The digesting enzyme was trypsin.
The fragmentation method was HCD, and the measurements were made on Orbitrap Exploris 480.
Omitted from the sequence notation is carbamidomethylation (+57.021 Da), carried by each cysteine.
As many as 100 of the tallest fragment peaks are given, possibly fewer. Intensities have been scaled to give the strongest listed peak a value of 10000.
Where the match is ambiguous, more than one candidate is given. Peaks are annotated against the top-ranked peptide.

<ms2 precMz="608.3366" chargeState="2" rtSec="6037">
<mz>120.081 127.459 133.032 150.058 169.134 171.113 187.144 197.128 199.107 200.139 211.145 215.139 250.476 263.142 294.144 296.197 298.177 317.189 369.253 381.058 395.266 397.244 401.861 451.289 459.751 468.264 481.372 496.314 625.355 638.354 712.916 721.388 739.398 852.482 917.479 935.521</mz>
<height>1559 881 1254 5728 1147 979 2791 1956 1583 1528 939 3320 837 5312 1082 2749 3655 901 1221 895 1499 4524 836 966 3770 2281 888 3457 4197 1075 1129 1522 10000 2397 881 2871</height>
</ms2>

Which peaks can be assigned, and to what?
150.058 y1 +M, 263.142 y2 +L, 199.107 b2 +TP, 298.177 b3 +V, 397.244 b4 +V, 496.314 b5 +V, 625.355 b6 +E, 739.398 b7 +N, 852.482 b8 +I, 721.388 b7-H2O, 935.521 b9-H2O, 171.113 a2, 169.134 int(PV-CO), 187.144 int(IT-CO), 197.128 int(PV), 215.139 int(IT), 296.197 int(PVV), 395.266 int(PVVV), 638.354 int(PVVVEN)

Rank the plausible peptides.
TPVVVENITLM 99%

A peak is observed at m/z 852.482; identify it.
The peak at m/z 852.482 comes from b8, that is, the first 8 residues (TPVVVENI), charge 1+.

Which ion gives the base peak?
Ion: b7. m/z: 739.398. Corresponds to the first 7 residues (TPVVVEN), charge 1+.